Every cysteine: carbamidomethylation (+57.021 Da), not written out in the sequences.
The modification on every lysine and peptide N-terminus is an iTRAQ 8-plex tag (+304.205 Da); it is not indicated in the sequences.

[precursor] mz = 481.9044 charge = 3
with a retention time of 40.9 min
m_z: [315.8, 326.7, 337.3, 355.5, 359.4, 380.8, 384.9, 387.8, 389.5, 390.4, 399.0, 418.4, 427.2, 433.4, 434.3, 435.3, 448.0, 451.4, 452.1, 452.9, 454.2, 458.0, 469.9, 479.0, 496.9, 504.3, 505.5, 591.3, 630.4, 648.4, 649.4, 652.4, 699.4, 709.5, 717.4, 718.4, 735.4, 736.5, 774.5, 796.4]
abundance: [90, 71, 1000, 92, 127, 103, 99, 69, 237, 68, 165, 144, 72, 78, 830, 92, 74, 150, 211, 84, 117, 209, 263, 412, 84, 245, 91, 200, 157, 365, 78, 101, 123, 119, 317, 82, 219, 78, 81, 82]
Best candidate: EW(diox)GSGSDTLR
Confidence: 90%
Molecular formula: C53[13C]7H94N17[15N]O23; Theoretical neutral mass: 1442.6944 Da; Precursor error: -2.1 ppm; Share of listed intensity explained: 39%; Bonds covered: 6 of 9; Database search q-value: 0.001; Precursor neutral mass: 1442.691 Da
Explained peaks: 434.3 b1, 648.4 y6, 504.3 y4, 735.4 y7, 591.3 y5, 418.4 b5-18^2+, 709.5 b3, 652.4 b2, 435.3 b1 13C, 505.5 y4 13C, 796.4 b4, 774.5 y8-18, 649.4 y6 13C, 736.5 y7 13C, 427.2 b5^2+, 387.8 y8-18^2+

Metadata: The sample is from Rattus rattus. Sample details: material: INS-1E insulinoma cells; strain: INS-1E. Cleaved with trypsin. Precursors were fragmented using CID; instrument: LTQ Orbitrap Velos. Low-resolution MS/MS; allow 0.5 m/z on fragment masses.